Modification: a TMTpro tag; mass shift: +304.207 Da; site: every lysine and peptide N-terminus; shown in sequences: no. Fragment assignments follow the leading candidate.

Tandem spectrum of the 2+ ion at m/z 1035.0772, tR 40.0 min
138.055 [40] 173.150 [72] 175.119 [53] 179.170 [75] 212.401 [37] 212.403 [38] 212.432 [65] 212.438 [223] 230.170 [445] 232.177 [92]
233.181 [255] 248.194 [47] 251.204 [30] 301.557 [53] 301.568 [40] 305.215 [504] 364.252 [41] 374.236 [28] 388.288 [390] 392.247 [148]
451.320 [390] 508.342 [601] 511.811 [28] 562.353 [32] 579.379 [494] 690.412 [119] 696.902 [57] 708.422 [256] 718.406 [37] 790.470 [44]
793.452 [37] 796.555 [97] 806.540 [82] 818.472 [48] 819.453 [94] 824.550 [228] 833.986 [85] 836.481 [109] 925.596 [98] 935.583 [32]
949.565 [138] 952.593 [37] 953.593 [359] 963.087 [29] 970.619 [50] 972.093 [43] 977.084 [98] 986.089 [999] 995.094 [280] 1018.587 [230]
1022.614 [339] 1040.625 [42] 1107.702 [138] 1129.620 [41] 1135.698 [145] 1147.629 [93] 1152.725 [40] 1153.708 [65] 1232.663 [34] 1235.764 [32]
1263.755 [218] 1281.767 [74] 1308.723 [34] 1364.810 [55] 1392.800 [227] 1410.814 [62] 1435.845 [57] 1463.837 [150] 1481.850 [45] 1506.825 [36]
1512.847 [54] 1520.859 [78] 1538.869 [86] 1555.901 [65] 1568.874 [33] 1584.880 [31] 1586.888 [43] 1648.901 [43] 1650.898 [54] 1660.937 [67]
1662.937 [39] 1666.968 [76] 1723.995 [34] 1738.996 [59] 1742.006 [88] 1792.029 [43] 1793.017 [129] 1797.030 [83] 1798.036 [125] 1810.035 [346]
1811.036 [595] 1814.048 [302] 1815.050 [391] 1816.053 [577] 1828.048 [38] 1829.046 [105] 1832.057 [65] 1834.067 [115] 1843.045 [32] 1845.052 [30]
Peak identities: 451.320 is y1+ +K | 508.342 is y2+ +G | 579.379 is y3+ +A | 708.422 is y4+ +E | 836.481 is y5+ +Q | 949.565 is y6+ +L | 392.247 is b1+ +S | 824.550 is b2+ +K | 953.593 is b3+ +E | 562.353 is y3-NH3+ | 690.412 is y4-H2O+ | 818.472 is y5-H2O+ | 819.453 is y5-NH3+ | 1018.587 is y7-H3PO4+ | 1147.629 is y8-H3PO4+ | 790.470 is y9-H3PO4++ | 806.540 is b2-H2O+ | 935.583 is b3-H2O+ | 1022.614 is b4-H3PO4+ | 1135.698 is b5-H3PO4+ | 1263.755 is b6-H3PO4+ | 1392.800 is b7-H3PO4+ | 696.902 is b7-H3PO4++ | 1463.837 is b8-H3PO4+ | 1520.859 is b9-H3PO4+ | 364.252 is a1+ | 796.555 is a2+ | 925.596 is a3+ | 986.089 is precursor-H3PO4++ | 305.215 is whole tag
Best match: SKES[+79.9663]LQEAGK
Match confidence: 99%
Mods: phosphorylation on S4; Chemical formula: C68[13C]21H153N16[15N]6O30P; Calculated monoisotopic mass: 2068.1387 Da; Precursor mass error: +0.5 ppm; Share of listed intensity explained: 47%; Bond coverage: 9 of 9; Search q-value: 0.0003; Protein: Monocarboxylate transporter 1 (Slc16a1, P53986); Species: Mus musculus; Stretches of unproven order: none

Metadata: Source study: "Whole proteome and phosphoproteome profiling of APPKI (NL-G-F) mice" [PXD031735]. The sample under study is from Mus musculus. The digesting enzyme was trypsin. Which instrument and fragmentation? Q Exactive HF and HCD.